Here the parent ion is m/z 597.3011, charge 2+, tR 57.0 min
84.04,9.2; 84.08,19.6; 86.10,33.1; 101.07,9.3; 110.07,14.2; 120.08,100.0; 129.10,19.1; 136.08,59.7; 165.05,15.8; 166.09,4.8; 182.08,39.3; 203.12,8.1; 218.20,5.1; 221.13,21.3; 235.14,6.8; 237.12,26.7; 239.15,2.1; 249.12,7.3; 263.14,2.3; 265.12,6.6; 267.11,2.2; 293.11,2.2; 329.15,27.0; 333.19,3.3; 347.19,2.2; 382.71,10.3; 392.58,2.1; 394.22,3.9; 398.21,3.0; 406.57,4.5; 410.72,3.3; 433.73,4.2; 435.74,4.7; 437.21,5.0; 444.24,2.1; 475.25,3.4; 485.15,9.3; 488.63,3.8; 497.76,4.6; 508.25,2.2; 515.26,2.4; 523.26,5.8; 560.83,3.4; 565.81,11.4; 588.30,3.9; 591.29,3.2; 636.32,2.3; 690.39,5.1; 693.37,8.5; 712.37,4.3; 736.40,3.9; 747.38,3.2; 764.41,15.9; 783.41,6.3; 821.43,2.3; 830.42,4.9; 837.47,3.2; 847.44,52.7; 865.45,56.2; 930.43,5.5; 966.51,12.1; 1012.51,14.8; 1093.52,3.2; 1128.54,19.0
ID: KQHEGLATFY (very strong, 99%)
PTMs: none; Molecular formula: C55H80N14O16; Monoisotopic mass: 1192.5877 Da; Precursor mass error: -0.0 ppm; Intensity explained: 69%; Cleavages seen: 6 of 9; Protein match: 2',5'-phosphodiesterase 12 (PDE12, Q6L8Q7); Organism: Homo sapiens; Measured neutral mass: 1192.588 Da; Stretches of unproven order: K1-H3, G5-L6
Fragment ions: 120.08 (imm F), 136.08 (imm Y), 865.45 (b8), 847.44 (b8-H2O), 182.08 (y1), 86.10 (imm L/I), 329.15 (y2), 221.13 (internal-TF-CO), 84.08 (imm K-NH3), 764.41 (b7), 1012.51 (b9), 110.07 (imm H), 382.71 (b7++), 101.07 (imm Q), 84.04 (imm E-H2O), 693.37 (b6), 249.12 (internal-TF), 523.26 (b4), 437.21 (internal-HEGL), 497.76 (b9-H2O++), 394.22 (b3), 588.30 (precursor-H2O++), 747.38 (b7-NH3), 267.11 (internal-HE), 347.19 (b6++), 239.15 (b2-H2O)

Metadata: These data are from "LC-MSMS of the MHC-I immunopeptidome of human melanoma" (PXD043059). The biological material was derived from Homo sapiens. The sample: extract: MHC class I immunoprecipitated peptides. The peptides under study were measured in the absence of a protease digestion step. MS instrument: orbitrap.